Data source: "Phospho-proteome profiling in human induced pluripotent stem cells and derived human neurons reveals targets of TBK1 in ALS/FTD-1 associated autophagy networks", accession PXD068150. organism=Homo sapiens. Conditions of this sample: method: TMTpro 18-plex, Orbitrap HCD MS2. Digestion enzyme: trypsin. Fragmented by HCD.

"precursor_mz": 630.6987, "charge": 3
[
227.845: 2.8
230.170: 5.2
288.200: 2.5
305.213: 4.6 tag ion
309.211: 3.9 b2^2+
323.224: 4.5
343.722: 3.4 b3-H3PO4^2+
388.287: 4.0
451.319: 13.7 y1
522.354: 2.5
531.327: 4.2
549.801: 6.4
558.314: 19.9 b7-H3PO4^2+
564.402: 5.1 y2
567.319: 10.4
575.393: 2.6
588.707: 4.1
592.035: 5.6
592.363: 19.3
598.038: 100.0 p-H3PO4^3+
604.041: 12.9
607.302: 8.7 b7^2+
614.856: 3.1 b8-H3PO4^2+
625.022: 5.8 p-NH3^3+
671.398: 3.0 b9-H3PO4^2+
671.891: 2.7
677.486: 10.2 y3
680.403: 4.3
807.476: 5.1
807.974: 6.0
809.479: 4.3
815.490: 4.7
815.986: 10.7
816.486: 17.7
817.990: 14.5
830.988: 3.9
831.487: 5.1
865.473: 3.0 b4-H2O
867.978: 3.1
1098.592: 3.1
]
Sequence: (tmtpro)-RRS(ph)VSQDLIK(tmtpro)
Conf.: 80%
Runners-up: (tmtpro)-RRSVS(ph)QDLIK(tmtpro), probability 15%
Too few site-determining ions to place the modification firmly.
Source protein: LIM and calponin homology domains-containing protein 1 (LIMCH1, Q9UPQ0)
Location: 375-384
Taxon: Homo sapiens